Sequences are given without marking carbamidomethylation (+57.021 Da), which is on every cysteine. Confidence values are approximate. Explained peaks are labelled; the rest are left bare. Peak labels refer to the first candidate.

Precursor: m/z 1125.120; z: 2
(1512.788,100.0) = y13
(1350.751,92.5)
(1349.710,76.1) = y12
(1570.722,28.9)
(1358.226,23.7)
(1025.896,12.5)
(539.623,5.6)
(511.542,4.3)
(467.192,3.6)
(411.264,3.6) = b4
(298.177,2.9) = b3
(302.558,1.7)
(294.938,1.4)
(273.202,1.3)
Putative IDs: {"SPLLVNIYPYFAIANNQAIK": "60%"}
Neutral mass: 2248.225 Da

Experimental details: The peptides come from proteins digested with trypsin. Recorded on Q Exactive.